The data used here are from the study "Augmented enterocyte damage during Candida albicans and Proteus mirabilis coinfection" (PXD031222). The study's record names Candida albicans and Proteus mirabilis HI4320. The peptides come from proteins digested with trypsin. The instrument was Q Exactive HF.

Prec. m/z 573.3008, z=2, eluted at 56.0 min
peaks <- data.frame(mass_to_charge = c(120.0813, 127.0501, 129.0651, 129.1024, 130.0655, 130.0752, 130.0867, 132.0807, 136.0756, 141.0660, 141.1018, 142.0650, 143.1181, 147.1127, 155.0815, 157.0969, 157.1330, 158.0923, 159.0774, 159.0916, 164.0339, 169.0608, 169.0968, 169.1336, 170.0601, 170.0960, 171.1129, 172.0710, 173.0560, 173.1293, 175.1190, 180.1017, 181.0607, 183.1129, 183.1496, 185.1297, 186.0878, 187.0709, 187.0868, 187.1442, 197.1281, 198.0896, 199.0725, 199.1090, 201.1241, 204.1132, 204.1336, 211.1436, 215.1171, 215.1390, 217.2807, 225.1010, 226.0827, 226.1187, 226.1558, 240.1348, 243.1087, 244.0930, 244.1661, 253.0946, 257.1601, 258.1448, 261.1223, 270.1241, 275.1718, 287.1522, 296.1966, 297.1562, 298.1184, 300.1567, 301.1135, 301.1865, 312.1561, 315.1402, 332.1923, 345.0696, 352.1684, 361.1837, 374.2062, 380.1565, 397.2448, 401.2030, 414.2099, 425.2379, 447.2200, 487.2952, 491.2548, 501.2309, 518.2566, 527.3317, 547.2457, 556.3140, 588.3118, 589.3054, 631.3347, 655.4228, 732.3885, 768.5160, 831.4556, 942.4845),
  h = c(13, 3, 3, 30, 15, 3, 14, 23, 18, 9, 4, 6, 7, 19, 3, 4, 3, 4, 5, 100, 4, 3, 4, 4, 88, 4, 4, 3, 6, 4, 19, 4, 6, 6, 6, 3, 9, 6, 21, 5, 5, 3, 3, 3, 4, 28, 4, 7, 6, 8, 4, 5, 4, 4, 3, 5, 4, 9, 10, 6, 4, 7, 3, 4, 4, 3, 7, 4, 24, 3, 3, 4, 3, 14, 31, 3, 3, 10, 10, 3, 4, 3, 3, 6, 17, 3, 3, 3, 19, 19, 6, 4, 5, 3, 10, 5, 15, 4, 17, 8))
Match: WQVTLADGQK
Probability: 99%
Calculated monoisotopic mass: 1144.5877 Da | Precursor mass error: -0.5 ppm | Backbone bonds with an ion: 8 of 9 | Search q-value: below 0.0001 | Precursor neutral mass: 1144.587 Da | Residues the ladder does not order: W1-Q2
Annotation: 129.1024 -> y(1)-H2O, 130.0867 -> y(1)-NH3, 147.1127 -> y(1), 159.0916 -> imm W, 244.0930 -> internal-ADG, 257.1601 -> y(2)-H2O, 258.1448 -> y(2)-NH3, 275.1718 -> y(2), 287.1522 -> a(2), 298.1184 -> b(2)-NH3, 300.1567 -> internal-LAD, 301.1135 -> internal-DGQ, 332.1923 -> y(3), 401.2030 -> internal-TLAD, 414.2099 -> b(3), 447.2200 -> y(4), 501.2309 -> y(5)-NH3, 518.2566 -> y(5), 631.3347 -> y(6), 732.3885 -> y(7), 831.4556 -> y(8), 942.4845 -> y(9)-NH3